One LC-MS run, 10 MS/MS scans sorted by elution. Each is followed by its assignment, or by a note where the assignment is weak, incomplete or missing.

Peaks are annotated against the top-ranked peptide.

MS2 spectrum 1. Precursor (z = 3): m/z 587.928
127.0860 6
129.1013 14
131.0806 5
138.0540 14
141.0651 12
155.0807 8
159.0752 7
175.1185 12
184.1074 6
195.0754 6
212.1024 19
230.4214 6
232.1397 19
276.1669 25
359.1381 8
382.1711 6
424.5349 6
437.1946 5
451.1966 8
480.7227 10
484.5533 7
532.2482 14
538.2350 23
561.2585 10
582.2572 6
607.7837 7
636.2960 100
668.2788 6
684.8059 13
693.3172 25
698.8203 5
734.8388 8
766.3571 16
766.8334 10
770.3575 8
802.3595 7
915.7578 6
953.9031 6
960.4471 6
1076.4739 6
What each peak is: 131.0806: a2; 141.0651: b2-H2O; 159.0752: b2; 175.1185: y1; 212.1024: b3-H2O; 232.1397: y2; 359.1381: b4-H2O; 480.7227: y9²⁺; 532.2482: y6; 538.2350: y10²⁺; 582.2572: parent-NH3³⁺; 636.2960: y12²⁺; 684.8059: y13-NH3²⁺; 693.3172: y13²⁺; 734.8388: y14-CH4SO²⁺; 766.3571: y8; 766.8334: y14²⁺; 770.3575: y15-CH4SO²⁺; 802.3595: y15²⁺
Best match: GTAM[Oxidation]NPVDH[Carbamidomethyl]PHGGGEGR
Confidence in the match: 75%
Next best: none in contention

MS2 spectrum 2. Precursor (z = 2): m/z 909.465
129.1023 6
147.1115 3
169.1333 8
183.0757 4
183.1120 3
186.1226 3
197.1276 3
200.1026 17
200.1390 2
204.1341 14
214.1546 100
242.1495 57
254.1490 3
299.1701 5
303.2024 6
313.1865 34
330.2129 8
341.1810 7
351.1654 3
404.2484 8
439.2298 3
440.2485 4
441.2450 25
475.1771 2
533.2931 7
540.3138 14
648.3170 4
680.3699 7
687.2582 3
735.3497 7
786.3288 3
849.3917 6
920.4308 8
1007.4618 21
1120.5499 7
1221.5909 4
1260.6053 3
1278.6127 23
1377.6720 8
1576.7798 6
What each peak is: 129.1023: y1-H2O; 147.1115: y1; 186.1226: y2-H2O; 200.1026: internal AQ; 204.1341: y2; 214.1546: a2; 242.1495: b2; 299.1701: internal AQV; 303.2024: y3; 313.1865: b3; 404.2484: y4; 441.2450: b4; 533.2931: y5; 540.3138: b5; 648.3170: y6; 680.3699: b7-H2O; 735.3497: y7; 849.3917: y8; 920.4308: y9; 1007.4618: y10; 1120.5499: y11; 1221.5909: y12; 1260.6053: y13-H2O; 1278.6127: y13; 1377.6720: y14; 1576.7798: y16
Best match: [Carbamidomethyl]-AIAQVGTISANSDETVGK
Confidence in the match: 70%
Next best: none in contention

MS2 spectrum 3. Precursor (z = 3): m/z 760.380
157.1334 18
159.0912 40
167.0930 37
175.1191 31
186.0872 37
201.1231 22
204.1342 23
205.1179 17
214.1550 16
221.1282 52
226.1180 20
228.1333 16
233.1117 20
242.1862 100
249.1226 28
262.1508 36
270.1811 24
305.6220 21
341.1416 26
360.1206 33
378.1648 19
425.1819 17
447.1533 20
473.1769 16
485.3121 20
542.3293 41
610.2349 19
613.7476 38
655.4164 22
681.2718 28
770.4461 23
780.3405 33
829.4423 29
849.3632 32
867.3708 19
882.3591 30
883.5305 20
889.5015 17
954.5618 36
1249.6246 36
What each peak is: 167.0930: a1; 201.1231: y2-NH3; 305.6220: b4²⁺; 341.1416: b5²⁺; 360.1206: internal PM[Oxidation]D; 425.1819: b7-H2O²⁺; 447.1533: internal SPM[Oxidation]D; 473.1769: b3; 485.3121: y5; 542.3293: y6; 610.2349: b4; 613.7476: b10²⁺; 655.4164: y7; 681.2718: b5; 770.4461: y8; 780.3405: b6; 849.3632: b7-H2O; 867.3708: b7; 883.5305: y9; 954.5618: y10
Best match: [Carbamidomethyl]-HYDHAVSPM[Oxidation]DVALDIGPGLAK
Confidence in the match: 15%
Next best: H[Carbamidomethyl]YDHAVSPM[Oxidation]DVALDIGPGLAK (15%)

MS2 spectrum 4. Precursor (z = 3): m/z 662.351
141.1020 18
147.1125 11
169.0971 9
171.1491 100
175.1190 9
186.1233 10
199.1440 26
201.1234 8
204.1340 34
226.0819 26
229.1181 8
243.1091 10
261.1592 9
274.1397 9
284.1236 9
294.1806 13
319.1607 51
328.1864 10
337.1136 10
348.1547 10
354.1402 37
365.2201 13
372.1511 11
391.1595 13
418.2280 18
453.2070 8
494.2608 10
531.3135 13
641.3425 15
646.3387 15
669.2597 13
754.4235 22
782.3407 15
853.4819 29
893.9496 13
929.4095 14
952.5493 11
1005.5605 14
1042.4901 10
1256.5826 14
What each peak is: 171.1491: a2; 186.1233: y1-H2O; 199.1440: b2; 201.1234: internal DL-CO; 204.1340: y1; 229.1181: internal DL; 261.1592: internal LF; 319.1607: y2; 328.1864: internal LVD; 418.2280: y3; 531.3135: y4; 646.3387: y5; 893.9496: y16²⁺; 1005.5605: y8
Best match: VVSGGTDNHLFLVDLVDK[Carbamidomethyl]
Confidence in the match: 30%
Next best: VVSGGTDNHLFLVDLVD[Carbamidomethyl]K (10%)

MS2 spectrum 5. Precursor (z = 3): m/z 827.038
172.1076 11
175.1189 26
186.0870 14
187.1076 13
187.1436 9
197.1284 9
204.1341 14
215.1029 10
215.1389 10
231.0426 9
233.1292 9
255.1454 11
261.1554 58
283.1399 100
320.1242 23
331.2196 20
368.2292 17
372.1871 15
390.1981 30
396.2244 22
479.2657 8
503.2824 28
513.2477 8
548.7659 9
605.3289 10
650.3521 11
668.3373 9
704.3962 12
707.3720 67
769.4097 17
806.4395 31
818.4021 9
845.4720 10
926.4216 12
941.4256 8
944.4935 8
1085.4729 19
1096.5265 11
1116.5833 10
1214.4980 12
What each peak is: 186.0870: internal GQ; 187.1076: y2-NH3; 187.1436: internal IT-CO; 197.1284: internal IT-H2O; 204.1341: y2; 215.1389: internal IT; 261.1554: y3; 283.1399: internal PGQ; 320.1242: b3-H2O; 372.1871: y4-H2O; 390.1981: y4; 396.2244: internal PGQI; 503.2824: y5; 650.3521: y6; 707.3720: y7; 806.4395: y8
Best match: SSYPGQITGNM[Oxidation]IC[Glutathione]VGFLEGGK
Confidence in the match: 40%
Next best: none in contention

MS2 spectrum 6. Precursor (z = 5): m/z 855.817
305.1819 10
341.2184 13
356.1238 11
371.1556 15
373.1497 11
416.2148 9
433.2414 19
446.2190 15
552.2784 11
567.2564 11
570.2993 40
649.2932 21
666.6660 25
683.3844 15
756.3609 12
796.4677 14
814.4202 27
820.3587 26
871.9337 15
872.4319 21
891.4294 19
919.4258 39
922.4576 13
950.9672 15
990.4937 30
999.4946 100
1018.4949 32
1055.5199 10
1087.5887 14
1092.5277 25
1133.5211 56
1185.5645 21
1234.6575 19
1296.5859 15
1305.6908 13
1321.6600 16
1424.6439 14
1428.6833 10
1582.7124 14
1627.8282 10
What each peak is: 305.1819: y3; 373.1497: internal WGE; 416.2148: y4-NH3; 433.2414: y4; 552.2784: internal FYQL; 570.2993: y5; 649.2932: b5; 683.3844: y6; 796.4677: y7; 814.4202: y14²⁺; 820.3587: b7; 891.4294: a8; 919.4258: b8; 990.4937: y18-NH3²⁺; 1018.4949: b9; 1087.5887: y9; 1133.5211: b10; 1234.6575: y10; 1296.5859: b11; 1305.6908: y11; 1424.6439: b12; 1582.7124: b14; 1627.8282: y14
Best match: YVDRN[Deamidated]GNVVDYQTGPIIWGEPGTNGQHAFYQLIHQGTK as its M+1 isotope
Confidence in the match: 85%
Next best: none in contention
Modified residues: deamidation on N5 | Matched intensity: 58% | Species: Escherichia coli

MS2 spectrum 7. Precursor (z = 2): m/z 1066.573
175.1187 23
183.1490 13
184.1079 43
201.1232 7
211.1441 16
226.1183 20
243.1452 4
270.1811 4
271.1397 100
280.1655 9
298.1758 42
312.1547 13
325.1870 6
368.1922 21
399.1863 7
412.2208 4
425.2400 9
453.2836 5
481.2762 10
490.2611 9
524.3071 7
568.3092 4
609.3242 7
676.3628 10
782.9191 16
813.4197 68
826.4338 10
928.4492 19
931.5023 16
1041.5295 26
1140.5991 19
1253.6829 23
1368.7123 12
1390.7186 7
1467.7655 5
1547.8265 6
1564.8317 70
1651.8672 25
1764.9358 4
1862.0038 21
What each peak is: 175.1187: y1; 183.1490: internal PL-CO; 201.1232: internal LS; 211.1441: internal PL; 243.1452: a2; 271.1397: b2; 280.1655: internal PLS-H2O; 298.1758: internal PLS; 312.1547: internal PVD; 325.1870: internal NPL; 368.1922: b3; 399.1863: internal SPVD; 412.2208: internal NPLS; 425.2400: internal PVDL; 453.2836: a4; 481.2762: b4; 490.2611: y4; 524.3071: internal PVDLV; 568.3092: b5; 609.3242: internal PLSPVD; 676.3628: y6; 782.9191: y14²⁺; 813.4197: y7; 826.4338: y15²⁺; 928.4492: y8; 931.5023: y17²⁺; 1041.5295: y9; 1140.5991: y10; 1253.6829: y11; 1368.7123: y12; 1467.7655: y13; 1564.8317: y14; 1651.8672: y15; 1764.9358: y16; 1862.0038: y17
Best match: [Carbamidomethyl]-VNPLSPVDLVIDHSVTVDR
Confidence in the match: 70%
Next best: none in contention

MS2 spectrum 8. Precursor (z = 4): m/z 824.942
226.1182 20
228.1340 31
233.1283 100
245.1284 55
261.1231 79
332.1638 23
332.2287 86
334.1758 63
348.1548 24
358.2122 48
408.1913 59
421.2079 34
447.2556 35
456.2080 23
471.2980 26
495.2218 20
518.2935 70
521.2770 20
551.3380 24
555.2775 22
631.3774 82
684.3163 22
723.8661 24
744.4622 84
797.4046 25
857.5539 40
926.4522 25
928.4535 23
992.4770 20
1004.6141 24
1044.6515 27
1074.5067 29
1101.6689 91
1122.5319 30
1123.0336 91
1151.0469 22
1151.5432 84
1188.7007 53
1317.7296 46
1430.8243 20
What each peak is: 228.1340: internal IN; 233.1283: internal PY-CO; 245.1284: internal PF; 261.1231: internal PY; 332.2287: y2; 334.1758: b3; 348.1548: internal SPY; 358.2122: internal PFI; 408.1913: internal PYF; 421.2079: b4; 447.2556: y3; 456.2080: internal PETGA; 471.2980: internal PFIL; 495.2218: internal SPYF; 518.2935: y4; 521.2770: internal PYFI; 551.3380: y9²⁺; 555.2775: internal PETGAV; 631.3774: y5; 744.4622: y6; 857.5539: y7; 1004.6141: y8; 1101.6689: y9; 1188.7007: y10; 1317.7296: y11; 1430.8243: y12
Best match: GYLSPYFINKPETGAVELESPFILLADK[Carbamidomethyl]K
Confidence in the match: 35%
Next best: none in contention

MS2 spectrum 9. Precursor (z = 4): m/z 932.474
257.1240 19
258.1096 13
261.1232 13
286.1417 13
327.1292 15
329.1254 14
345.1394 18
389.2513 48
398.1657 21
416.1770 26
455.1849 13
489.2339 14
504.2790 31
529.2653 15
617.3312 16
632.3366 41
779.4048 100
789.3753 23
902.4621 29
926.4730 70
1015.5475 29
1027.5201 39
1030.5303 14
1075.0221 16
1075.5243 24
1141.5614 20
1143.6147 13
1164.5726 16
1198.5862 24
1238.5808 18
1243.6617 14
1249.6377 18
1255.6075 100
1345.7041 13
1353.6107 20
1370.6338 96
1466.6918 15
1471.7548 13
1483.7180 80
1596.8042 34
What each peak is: none made
Best match: unknown

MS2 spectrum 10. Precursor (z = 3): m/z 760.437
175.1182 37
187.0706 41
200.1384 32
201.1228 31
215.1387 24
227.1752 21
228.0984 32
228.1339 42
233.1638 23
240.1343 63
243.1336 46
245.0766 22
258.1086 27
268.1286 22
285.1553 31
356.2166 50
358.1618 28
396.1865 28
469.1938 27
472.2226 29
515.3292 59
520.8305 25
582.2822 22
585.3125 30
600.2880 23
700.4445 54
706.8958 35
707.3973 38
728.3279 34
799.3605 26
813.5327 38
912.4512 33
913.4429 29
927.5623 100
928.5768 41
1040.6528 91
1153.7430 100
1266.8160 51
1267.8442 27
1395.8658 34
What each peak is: 175.1182: y1; 187.0706: b2; 200.1384: internal VQ-CO; 215.1387: internal LE-CO; 227.1752: internal IL; 228.1339: internal VQ; 243.1336: internal LE; 245.0766: internal ED; 258.1086: internal QE; 268.1286: b3-H2O; 285.1553: internal GVQ; 356.2166: internal ILE; 358.1618: internal EDI; 396.1865: b4-H2O; 515.3292: y5; 520.8305: y9²⁺; 700.4445: y6; 813.5327: y7; 927.5623: y8; 1040.6528: y9; 1153.7430: y10; 1266.8160: y11; 1395.8658: y12
Best match: EGVQEDILEILLNLK[Carbamidomethyl]GLAVR
Confidence in the match: 75%
Next best: none in contention

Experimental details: The biological source of the sample is Escherichia coli. Digest: trypsin. Recorded with HCD fragmentation (instrument: Q Exactive).